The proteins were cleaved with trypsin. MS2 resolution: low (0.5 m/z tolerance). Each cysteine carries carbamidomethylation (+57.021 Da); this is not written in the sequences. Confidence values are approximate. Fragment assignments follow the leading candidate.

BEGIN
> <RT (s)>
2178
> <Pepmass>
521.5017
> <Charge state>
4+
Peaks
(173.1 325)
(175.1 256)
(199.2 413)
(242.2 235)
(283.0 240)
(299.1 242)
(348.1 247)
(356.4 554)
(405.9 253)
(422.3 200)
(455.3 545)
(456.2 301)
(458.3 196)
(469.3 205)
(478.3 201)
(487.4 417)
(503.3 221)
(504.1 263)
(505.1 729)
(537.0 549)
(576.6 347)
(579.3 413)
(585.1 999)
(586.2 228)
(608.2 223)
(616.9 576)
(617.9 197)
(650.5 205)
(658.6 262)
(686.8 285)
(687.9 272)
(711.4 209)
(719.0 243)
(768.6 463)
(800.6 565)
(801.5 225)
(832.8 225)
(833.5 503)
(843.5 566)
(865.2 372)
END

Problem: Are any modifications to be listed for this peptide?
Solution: Yes, it bears oxidation on M10.

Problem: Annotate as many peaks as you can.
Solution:
ion	m/z
y1	175.1
y4^2	299.1
y5	711.4
y5^2	356.4
y7^2	487.4
y8^2	537.0
y9^2	616.9
y11^2	719.0
y12^2	800.6
y13^2	865.2
b11^2	686.8
b7-18	833.5
a2	199.2

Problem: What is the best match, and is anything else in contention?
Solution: LLKEYGFCVM[Oxidation]DNHRER
Estimated probability: 0.99
Lower-ranked matches: none in contention

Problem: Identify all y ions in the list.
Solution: y1, y4, y5, y7, y8, y9, y11, y12 and y13.

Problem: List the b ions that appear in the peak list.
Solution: b11.

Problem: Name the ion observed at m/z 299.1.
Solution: The m/z 299.1 peak is y4^2, meaning the last 4 residues (HRER), charge 2+.

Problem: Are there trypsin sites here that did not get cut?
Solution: missed=2; after K3 and R14.